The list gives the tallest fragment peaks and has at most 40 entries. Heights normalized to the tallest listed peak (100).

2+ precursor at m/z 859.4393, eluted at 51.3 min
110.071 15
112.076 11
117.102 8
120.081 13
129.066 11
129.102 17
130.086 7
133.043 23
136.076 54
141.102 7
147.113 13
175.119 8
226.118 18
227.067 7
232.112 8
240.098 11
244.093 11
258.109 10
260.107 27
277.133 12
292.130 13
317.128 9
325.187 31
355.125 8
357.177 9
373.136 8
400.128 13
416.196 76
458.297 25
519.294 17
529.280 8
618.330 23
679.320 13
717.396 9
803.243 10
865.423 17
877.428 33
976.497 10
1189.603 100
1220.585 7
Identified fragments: 147.113 -> y1; 519.294 -> y4; 679.320 -> y5; 865.423 -> y7; 1189.603 -> y10; 260.107 -> b2; 416.196 -> b3; 529.280 -> b4; 129.102 -> y1-18; 130.086 -> y1-17; 232.112 -> a2; 226.118 -> int. PQ; 317.128 -> int. C[+57.0215]K[+27.9949]; 325.187 -> int. PQV; 120.081 -> F immonium; 133.043 -> C(cam) immonium
Top candidate: VC[+57.0215]K[+27.9949]IPQVSVC[+57.0215]PFQK - fairly confident
PTMs: carbamidomethylation on C2, formylation on K3 and carbamidomethylation on C10 | Formula: C76H124N20O21S2 | Error: -3.0 ppm | Intensity explained: 54% | Protein match: Napin-B (NAPB, P27740) | Neutral mass: 1716.864 Da | Order not fixed by the main ion series: V1-C2, P5-V7, S8-V9, P11-Q13

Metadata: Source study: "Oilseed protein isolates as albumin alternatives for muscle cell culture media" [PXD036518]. Experimental condition: organism: Brassica napus; material: rapeseed protein isolate; extract: alkaline extraction, acid precipitation, soluble at pH 7.2, ultrafiltration 3 kDa. Enzymatic digestion was performed using trypsin. Instrument: Orbitrap Exploris 480 (fragmentation by HCD).